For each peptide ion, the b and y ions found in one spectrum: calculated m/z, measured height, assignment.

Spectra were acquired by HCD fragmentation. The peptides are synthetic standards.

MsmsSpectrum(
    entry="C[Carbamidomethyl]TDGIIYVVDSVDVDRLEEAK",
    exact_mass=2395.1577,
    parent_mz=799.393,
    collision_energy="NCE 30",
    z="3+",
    peaks=[(147.113,17,"y1"),(218.150,19,"y2"),(262.086,25,"b2"),(347.193,4,"y3"),(377.113,15,"b3"),(434.134,31,"b4"),(547.218,21,"b5"),(630.825,13,"y11++"),(660.302,3,"b6"),(688.339,8,"y12++"),(737.873,23,"y13++"),(745.420,12,"y6"),(787.407,36,"y14++"),(860.447,9,"y7"),(868.939,75,"y15++"),(925.481,100,"y16++"),(959.516,19,"y8"),(982.023,10,"y17++"),(1010.534,28,"y18++"),(1068.047,42,"y19++"),(1074.543,14,"y9"),(1118.571,12,"y20++"),(1173.611,4,"y10"),(1260.643,12,"y11"),(1375.670,16,"y12"),(1474.738,12,"y13"),(1573.807,5,"y14")]
)

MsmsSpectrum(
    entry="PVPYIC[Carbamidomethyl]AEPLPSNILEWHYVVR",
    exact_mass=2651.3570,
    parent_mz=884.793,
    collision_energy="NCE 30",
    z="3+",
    peaks=[(175.119,21,"y1"),(197.128,45,"b2"),(294.181,6,"b3"),(337.193,9,"y5++"),(373.256,12,"y3"),(430.232,8,"y6++"),(457.245,12,"b4"),(494.754,4,"y7++"),(536.319,26,"y4"),(551.296,8,"y8++"),(570.329,10,"b5"),(607.838,5,"y9++"),(673.378,36,"y5"),(730.359,8,"b6"),(756.902,100,"y12++"),(859.457,36,"y6"),(861.970,92,"y14++"),(926.491,20,"y15++"),(930.439,17,"b8"),(962.010,23,"y16++"),(988.500,40,"y7"),(1042.025,41,"y17++"),(1098.567,19,"y18++"),(1101.584,54,"y8"),(1140.562,13,"b19++"),(1140.576,13,"b10"),(1214.668,9,"y9"),(1228.625,21,"y20++"),(1328.711,12,"y10"),(1415.743,5,"y11"),(1512.796,51,"y12"),(1722.933,19,"y14")]
)

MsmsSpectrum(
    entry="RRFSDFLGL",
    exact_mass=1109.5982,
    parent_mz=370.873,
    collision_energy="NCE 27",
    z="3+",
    peaks=[(132.102,31,"y1"),(189.123,18,"y2"),(274.159,1,"b4++"),(331.672,100,"b5++"),(405.206,55,"b6++"),(461.748,31,"b7++"),(490.259,69,"b8++"),(662.337,1,"b5"),(809.405,6,"b6")]
)

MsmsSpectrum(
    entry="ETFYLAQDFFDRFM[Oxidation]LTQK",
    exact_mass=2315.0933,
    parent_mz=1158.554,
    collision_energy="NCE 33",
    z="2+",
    peaks=[(147.113,25,"y1"),(231.098,26,"b2"),(275.171,29,"y2"),(376.219,52,"y3"),(378.166,100,"b3"),(489.303,30,"y4"),(541.229,55,"b4"),(654.313,24,"b5"),(725.350,7,"b6"),(783.407,7,"y6"),(831.901,9,"y13++"),(888.443,9,"y14++"),(939.508,28,"y7"),(968.436,7,"b8"),(969.975,11,"y15++"),(1043.509,7,"y16++"),(1201.603,10,"y9"),(1348.672,20,"y10"),(1463.699,8,"y11"),(1591.757,9,"y12"),(1662.794,19,"y13")]
)